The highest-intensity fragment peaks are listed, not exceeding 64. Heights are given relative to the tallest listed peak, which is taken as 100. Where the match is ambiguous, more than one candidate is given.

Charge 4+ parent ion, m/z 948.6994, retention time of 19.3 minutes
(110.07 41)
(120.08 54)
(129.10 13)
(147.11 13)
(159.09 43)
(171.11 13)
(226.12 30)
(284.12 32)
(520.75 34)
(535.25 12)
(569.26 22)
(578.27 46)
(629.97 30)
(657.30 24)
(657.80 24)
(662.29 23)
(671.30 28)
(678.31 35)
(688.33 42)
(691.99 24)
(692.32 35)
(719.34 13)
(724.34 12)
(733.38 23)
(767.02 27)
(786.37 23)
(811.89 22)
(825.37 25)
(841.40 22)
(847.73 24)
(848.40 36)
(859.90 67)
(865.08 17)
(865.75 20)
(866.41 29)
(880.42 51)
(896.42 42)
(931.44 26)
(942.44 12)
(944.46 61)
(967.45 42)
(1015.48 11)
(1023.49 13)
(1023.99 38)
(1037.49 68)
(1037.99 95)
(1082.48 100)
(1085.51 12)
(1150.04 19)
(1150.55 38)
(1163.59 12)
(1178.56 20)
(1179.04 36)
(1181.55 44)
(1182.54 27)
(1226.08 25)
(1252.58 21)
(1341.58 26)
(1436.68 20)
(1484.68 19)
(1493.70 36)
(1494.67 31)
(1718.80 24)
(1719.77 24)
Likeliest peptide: LDTSRDGWHSWPIAHQWPQGPSAVDAAFSWEEK (firm, 99%)
Mods: none; Monoisotopic mass: 3790.7553 Da; Error: +3.5 ppm; Bonds covered: 20 of 32; Protein match: Hemopexin (HPX, P02790); Residues: 285-317; Neutral mass: 3790.768 Da; Order taken from the database: L1-T3, S4-D6, G7-W8, H9-S10, P12-A14, P21-S22, S29-E32
Fragment assignments:
1082.48	y9
1037.99	b17++ M+1
1037.49	b17++
859.90	y16++
944.46	b16++
120.08	imm. F
880.42	b15++
578.27	b10++
1181.55	y10
159.09	imm. W
896.42	y7
688.33	b6
967.45	y8
110.07	imm. H
1150.55	b19++ M+1
1493.70	y14
692.32	b17+++ M+1
678.31	y5
629.97	b16+++
226.12	int PQ
866.41	y30++++
671.30	b11++
767.02	b19+++
931.44	b8
1341.58	b11
825.37	y6
1226.08	y22++
1718.80	y16
691.99	b17+++
733.38	int PIAHQW
662.29	b11-H2O++
569.26	b10-H2O++
811.89	b14++
1252.58	y11
1178.56	b20++
1436.68	y13
1150.04	b19++
171.11	int AV
147.11	y1
129.10	y1-H2O
942.44	b25+++
1085.51	y19++
724.34	b18+++

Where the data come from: Species sampled: Homo sapiens. Sample details: material: serum. Peptides were produced with trypsin as the protease. Fragmentation was done with HCD.